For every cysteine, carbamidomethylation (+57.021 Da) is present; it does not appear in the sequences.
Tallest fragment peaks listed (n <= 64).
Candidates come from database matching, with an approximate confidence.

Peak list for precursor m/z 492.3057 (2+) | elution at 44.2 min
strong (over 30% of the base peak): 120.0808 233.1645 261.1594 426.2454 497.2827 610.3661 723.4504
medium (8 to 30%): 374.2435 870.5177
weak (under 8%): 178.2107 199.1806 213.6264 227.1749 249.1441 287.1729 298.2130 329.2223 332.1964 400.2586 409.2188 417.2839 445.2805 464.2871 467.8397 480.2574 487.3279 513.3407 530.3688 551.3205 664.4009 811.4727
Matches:
1) LFLLAPGPR (0.99)
Molecular formula: C48H78N12O10
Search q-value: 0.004
Neutral mass: 982.597 Da
Termini: one end was not made by the enzyme
Stretches of unproven order: P6-R9
Fragment matches:
  426.2454 y4
  213.6264 y4^2
  497.2827 y5
  249.1441 y5^2
  610.3661 y6
  723.4504 y7
  870.5177 y8
  261.1594 b2
  374.2435 b3
  487.3279 b4
  409.2188 y4-NH3
  480.2574 y5-NH3
  233.1645 a2
  199.1806 int(LL-CO)
  227.1749 int(LL)
  298.2130 int(LLA)
  445.2805 int(FLLA)
  120.0808 imm. F

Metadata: The sample: run type: standard; material: synthetic tryptic peptide pool. Mass spectrometer Orbitrap Fusion ETD, fragmentation HCD. The sample consists of synthetic peptides.